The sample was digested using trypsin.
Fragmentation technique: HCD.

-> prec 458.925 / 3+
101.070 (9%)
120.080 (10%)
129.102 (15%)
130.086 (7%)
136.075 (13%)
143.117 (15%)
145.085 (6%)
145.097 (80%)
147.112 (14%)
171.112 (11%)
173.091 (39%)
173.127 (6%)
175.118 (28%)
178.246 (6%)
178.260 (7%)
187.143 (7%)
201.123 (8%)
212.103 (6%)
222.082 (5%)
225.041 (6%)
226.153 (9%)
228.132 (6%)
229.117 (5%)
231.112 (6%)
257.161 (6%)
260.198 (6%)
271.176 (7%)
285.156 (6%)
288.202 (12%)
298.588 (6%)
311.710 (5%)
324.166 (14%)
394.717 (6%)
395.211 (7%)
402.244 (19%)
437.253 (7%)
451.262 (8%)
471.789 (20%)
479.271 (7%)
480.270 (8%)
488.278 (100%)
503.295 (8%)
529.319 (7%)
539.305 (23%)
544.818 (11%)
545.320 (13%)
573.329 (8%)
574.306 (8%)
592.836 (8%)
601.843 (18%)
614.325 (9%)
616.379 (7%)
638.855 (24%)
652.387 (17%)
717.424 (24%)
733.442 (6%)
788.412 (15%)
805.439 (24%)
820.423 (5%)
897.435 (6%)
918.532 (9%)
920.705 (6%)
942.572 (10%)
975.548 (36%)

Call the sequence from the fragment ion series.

The neutral mass of the precursor (m/z 458.925, 3+) is 1373.753 Da.

y ladder, starting at 19.018 for water plus a proton, read from the C-terminus:
y1 175.118: +156.100 = R
y2 288.202: +113.084 = L/I
y3 402.244: +114.042 = N
y4 539.305: +137.061 = H
y5 652.387: +113.082 = L/I
y6 805.439: +153.052 = H(+15.99)
y7 918.532: +113.093 = L/I
y8 975.548: +57.016 = G
MH+ minus the last y ion: 399.21 = unidentified residues

Reading, N- to C-terminus: [399.21]GLH[Oxidation]LHNLR (unresolved stretches are given as masses). Any L could be I.

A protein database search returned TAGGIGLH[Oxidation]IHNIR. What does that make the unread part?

399.21 Da is TAGGI, whose residues add up to 399.212.
The whole peptide comes to 1373.753 Da, against 1373.753 measured.

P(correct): 0.90
Assigned peaks: 143.117 [int. GI-CO], 145.097 [a2], 171.112 [int. GI], 173.091 [b2], 175.118 [y1], 212.103 [b3-H2O], 228.132 [int. NI], 271.176 [y2-NH3], 285.156 [int. GGIG], 288.202 [y2], 324.166 [int. GLH[Oxidation]], 402.244 [y3], 437.253 [int. IGLH[Oxidation]], 488.278 [y8²⁺], 539.305 [y4], 544.818 [y9²⁺], 545.320 [y9²⁺ M+1], 573.329 [y10²⁺], 601.843 [y11²⁺], 652.387 [y5], 788.412 [y6-NH3], 805.439 [y6], 918.532 [y7], 975.548 [y8]